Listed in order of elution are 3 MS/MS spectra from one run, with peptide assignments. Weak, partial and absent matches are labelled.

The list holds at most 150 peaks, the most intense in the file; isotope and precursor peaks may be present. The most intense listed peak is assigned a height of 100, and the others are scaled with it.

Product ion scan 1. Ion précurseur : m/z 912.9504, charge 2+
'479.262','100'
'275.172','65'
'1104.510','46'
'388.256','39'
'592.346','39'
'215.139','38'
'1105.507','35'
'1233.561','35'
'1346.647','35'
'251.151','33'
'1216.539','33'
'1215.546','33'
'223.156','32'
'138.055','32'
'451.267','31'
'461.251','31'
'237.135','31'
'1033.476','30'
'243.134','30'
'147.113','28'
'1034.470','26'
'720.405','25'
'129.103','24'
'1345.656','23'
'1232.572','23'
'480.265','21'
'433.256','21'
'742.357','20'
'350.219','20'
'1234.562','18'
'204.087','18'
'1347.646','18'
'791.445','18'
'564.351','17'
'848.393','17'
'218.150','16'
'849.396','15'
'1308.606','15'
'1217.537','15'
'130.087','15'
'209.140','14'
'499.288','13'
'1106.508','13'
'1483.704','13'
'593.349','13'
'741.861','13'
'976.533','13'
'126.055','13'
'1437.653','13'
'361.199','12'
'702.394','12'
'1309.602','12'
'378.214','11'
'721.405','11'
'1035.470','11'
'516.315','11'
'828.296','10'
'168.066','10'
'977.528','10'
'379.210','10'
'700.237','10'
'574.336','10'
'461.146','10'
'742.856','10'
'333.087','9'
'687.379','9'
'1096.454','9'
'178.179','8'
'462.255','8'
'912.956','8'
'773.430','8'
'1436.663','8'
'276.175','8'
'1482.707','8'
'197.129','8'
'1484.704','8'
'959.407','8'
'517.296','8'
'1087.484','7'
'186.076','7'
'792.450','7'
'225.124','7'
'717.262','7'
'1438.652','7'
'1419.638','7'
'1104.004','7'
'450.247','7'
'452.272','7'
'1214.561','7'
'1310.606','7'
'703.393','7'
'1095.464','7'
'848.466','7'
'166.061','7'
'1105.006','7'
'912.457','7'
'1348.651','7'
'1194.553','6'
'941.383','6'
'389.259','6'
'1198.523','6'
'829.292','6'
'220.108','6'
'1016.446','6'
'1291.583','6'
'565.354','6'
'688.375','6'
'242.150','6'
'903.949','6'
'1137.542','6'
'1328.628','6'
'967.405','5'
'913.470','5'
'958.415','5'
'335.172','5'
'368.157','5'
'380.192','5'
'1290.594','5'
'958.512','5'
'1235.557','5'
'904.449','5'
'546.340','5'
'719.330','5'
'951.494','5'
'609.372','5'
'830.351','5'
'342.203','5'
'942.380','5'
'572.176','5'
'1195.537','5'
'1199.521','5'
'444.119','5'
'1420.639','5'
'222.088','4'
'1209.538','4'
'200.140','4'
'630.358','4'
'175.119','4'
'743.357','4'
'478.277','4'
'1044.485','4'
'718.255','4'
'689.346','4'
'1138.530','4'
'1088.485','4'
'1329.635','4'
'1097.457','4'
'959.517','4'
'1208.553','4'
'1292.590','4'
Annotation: 147.113 (y1 +K) | 218.150 (y2 +A) | 275.172 (y3 +G) | 388.256 (y4 +I) | 516.315 (y5 +Q) | 630.358 (y6 +N) | 687.379 (y7 +G) | 1033.476 (y10 +GQ[+0.9840]C[+57.0215]) | 1104.510 (y11 +A) | 1232.572 (y12 +Q) | 1345.656 (y13 +I) | 1482.707 (y14 +H) | 741.861 (y14++) | 243.134 (b2 +EI) | 342.203 (b3 +V) | 479.262 (b4 +H) | 592.346 (b5 +I) | 720.405 (b6 +Q) | 791.445 (b7 +A) | 848.466 (b8 +G) | 1137.542 (b10 +Q[+0.9840]C[+57.0215]) | 1194.553 (b11 +G) | 1308.606 (b12 +N) | 1436.663 (b13 +Q) | 129.103 (y1-H2O) | 130.087 (y1-NH3) | 200.140 (y2-H2O) | 499.288 (y5-NH3) | 1016.446 (y10-NH3) | 1087.484 (y11-NH3) | 1215.546 (y12-NH3) | 1328.628 (y13-NH3) | 225.124 (b2-H2O) | 461.251 (b4-H2O) | 574.336 (b5-H2O) | 702.394 (b6-H2O) | 773.430 (b7-H2O) | 1290.594 (b12-H2O) | 1291.583 (b12-NH3) | 1419.638 (b13-NH3) | 215.139 (a2) | 451.267 (a4) | 564.351 (a5) | 903.949 (prec-NH3++) | 912.457 (prec++) | 209.140 (int(VH-CO)) | 223.156 (int(HI-CO)) | 237.135 (int(VH)) | 242.150 (int(IQ)) | 251.151 (int(HI)) | 350.219 (int(IVH)) | 379.210 (int(HIQ)) | 450.247 (int(HIQA)) | 461.146 (int(Q[+0.9840]C[+57.0215]GN)) | 478.277 (int(VHIQ)) | 276.175 (y3 M+1) | 389.259 (y4 M+1) | 452.272 (a4 M+1) | 462.255 (b4-H2O M+1) | 480.265 (b4 M+1) | 565.354 (a5 M+1) | 593.349 (b5 M+1) | 703.393 (b6-H2O M+1) | 721.405 (b6 M+1) | 742.357 (y14++ M+1) | 742.856 (y14++ M+2) | 743.357 (y14++ M+3) | 792.450 (b7 M+1) | 904.449 (prec-NH3++ M+1) | 912.956 (prec++ M+1) | 1034.470 (y10 M+1) | 1035.470 (y10 M+2) | 1088.485 (y11-NH3 M+1) | 1105.507 (y11 M+1) | 1106.508 (y11 M+2) | 1216.539 (y12-NH3 M+1) | 1217.537 (y12-NH3 M+2) | 1292.590 (b12-NH3 M+1) | 1309.602 (b12 M+1) | 1310.606 (b12 M+2) | 1329.635 (y13-NH3 M+1) | 1420.639 (b13-NH3 M+1) | 1483.704 (y14 M+1) | 1484.704 (y14 M+2)
Best match: EIVHIQAGQ[+0.9840]C[+57.0215]GNQIGAK selected as M+1
Match confidence: likely
Alternatives: EIVHIQAGQC[+57.0215]GNQ[+0.9840]IGAK selected as M+1 (long shot)

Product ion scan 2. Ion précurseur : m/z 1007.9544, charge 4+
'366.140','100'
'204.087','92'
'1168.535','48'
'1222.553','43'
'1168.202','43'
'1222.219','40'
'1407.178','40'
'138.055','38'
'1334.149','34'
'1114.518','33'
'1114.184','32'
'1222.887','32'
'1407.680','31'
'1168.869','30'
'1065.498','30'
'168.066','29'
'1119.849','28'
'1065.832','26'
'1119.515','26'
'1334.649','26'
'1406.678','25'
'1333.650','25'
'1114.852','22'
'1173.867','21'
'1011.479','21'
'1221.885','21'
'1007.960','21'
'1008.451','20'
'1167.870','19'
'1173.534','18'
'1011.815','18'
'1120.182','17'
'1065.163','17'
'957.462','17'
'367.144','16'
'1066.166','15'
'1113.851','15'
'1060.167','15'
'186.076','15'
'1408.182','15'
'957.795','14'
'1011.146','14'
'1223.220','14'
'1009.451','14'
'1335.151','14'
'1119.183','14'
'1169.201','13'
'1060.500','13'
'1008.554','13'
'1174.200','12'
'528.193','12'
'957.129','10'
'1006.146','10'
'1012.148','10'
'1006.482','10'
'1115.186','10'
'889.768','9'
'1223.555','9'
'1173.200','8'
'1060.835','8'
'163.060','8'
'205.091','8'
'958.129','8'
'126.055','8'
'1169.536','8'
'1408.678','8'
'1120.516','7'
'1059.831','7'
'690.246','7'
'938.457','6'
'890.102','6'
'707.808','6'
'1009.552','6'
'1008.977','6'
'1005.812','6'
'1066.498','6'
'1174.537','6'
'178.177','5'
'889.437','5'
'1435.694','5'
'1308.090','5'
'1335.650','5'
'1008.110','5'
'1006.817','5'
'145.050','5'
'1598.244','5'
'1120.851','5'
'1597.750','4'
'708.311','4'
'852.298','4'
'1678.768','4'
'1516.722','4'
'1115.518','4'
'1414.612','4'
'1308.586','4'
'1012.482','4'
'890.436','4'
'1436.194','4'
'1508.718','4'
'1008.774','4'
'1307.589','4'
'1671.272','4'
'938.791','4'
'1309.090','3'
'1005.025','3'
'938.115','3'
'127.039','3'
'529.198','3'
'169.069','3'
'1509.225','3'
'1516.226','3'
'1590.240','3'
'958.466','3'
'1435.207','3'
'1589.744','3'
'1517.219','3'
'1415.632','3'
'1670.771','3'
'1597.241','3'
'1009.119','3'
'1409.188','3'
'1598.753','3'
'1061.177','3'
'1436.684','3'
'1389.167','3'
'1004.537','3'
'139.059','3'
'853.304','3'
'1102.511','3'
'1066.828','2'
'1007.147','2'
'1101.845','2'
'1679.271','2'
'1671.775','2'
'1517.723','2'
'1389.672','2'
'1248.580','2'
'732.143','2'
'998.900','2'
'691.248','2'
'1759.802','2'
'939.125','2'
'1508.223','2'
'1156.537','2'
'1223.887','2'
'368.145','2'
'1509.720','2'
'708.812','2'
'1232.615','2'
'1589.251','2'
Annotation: 1414.612 (y14) | 707.808 (y14++) | 1307.589 (b23++) | 708.311 (y14++ M+1) | 708.812 (y14++ M+2) | 1308.090 (b23++ M+1) | 1308.586 (b23++ M+2) | 1309.090 (b23++ M+3)
Best match: IEELDQENEAALEN[+0.9840]GIKNEENTEPGAESAENADDPNK selected as M+1
Match confidence: long shot
Alternatives: IEELDQEN[+0.9840]EAALENGIKNEENTEPGAESAENADDPNK selected as M+1 (long shot); IEELDQENEAALENGIKNEEN[+0.9840]TEPGAESAENADDPNK selected as M+1 (long shot); IEELDQENEAALENGIKN[+0.9840]EENTEPGAESAENADDPNK selected as M+1 (long shot)

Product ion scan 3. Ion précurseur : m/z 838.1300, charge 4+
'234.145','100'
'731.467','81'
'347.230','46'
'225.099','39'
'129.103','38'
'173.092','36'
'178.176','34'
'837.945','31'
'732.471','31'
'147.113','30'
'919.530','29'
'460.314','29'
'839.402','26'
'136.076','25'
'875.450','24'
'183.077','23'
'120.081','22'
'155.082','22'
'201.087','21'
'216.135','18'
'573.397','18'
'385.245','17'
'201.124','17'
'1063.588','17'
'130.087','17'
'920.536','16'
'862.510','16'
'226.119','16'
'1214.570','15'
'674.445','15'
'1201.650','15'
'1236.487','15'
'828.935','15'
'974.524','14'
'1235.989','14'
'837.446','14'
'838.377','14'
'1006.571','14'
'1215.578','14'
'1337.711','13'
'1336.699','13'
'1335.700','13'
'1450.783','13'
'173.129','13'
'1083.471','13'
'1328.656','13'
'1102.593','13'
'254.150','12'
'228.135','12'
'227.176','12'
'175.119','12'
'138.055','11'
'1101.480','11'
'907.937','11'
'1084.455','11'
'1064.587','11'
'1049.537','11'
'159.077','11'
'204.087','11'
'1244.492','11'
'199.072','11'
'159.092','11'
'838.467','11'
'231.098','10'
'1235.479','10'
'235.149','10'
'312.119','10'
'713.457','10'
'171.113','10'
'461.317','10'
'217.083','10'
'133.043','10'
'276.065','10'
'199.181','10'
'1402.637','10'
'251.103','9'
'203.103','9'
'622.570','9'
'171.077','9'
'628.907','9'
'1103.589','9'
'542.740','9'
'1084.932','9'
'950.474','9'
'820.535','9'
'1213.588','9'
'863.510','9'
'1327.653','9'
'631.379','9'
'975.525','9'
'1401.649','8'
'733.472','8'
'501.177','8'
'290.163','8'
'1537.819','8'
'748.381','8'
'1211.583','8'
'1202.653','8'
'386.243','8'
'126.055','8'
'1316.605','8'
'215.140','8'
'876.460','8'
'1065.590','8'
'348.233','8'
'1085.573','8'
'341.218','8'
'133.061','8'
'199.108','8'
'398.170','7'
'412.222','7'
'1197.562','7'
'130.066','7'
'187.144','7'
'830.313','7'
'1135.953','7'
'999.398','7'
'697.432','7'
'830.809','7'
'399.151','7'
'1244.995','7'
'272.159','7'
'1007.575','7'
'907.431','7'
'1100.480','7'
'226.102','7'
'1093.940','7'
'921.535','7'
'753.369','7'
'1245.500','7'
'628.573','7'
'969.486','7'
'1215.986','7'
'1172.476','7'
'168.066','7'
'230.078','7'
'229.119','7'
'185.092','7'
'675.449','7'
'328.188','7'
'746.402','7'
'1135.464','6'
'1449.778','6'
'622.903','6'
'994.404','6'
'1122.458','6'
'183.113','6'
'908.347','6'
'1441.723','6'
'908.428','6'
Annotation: 147.113 (y1 +K) | 234.145 (y2 +S) | 347.230 (y3 +I) | 460.314 (y4 +L) | 573.397 (y5 +L) | 674.445 (y6 +T) | 731.467 (y7 +G) | 862.510 (y8 +M) | 919.530 (y9 +G) | 1006.571 (y10 +S) | 1063.588 (y11 +G) | 1335.700 (y15) | 201.087 (b2 +EA) | 1172.476 (b22++) | 1215.986 (b23++ +S) | 1244.492 (b24++ +G) | 129.103 (y1-H2O) | 130.087 (y1-NH3) | 216.135 (y2-H2O) | 713.457 (y7-H2O) | 183.077 (b2-H2O) | 312.119 (b3-H2O) | 399.151 (b4-H2O) | 1084.932 (b20-NH3++) | 173.092 (a2) | 159.077 (int(GT)) | 171.113 (int(LG)) | 173.129 (int(SL-CO)) | 183.113 (int(SL-H2O)) | 187.144 (int(LT-CO)) | 199.072 (int(ES-H2O)) | 199.181 (int(LL-CO)) | 201.124 (int(SL)) | 215.140 (int(LT)) | 217.083 (int(ES)) | 225.099 (int(HS)) | 227.176 (int(LL)) | 228.135 (int(LGG)) | 254.150 (int(GTL-H2O)) | 272.159 (int(GTL)) | 385.245 (int(GTLL)) | 120.081 (immonium F) | 133.043 (immonium C(cam)) | 226.102 (int(HS) M+1) | 235.149 (y2 M+1) | 348.233 (y3 M+1) | 461.317 (y4 M+1) | 675.449 (y6 M+1) | 732.471 (y7 M+1) | 733.472 (y7 M+2) | 863.510 (y8 M+1) | 920.536 (y9 M+1) | 921.535 (y9 M+2) | 1007.575 (y10 M+1) | 1064.587 (y11 M+1) | 1065.590 (y11 M+2) | 1244.995 (b24++ M+1) | 1245.500 (b24++ M+2) | 1336.699 (y15 M+1) | 1337.711 (y15 M+2)
Best match: EAESC[+57.0215]DC[+57.0215]LQGFQLTHSLGGGTGSGMGTLLISK + a calcium ion in place of two protons (+37.947 Da) (site open)
Match confidence: long shot
Alternatives: EAESC[+57.0215]DC[+57.0215]LQGFQLTHSLGGGTGSGMGTLLLSK with a calcium ion in place of two protons (+37.947 Da) (unlocalised) (long shot)

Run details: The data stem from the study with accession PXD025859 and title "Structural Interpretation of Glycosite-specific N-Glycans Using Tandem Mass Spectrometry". Conditions of this sample: organism: Mus musculus; material: brain; treatment: hexosaminidase. Digest: trypsin. Mass spectrometer Orbitrap Fusion Lumos, fragmentation HCD.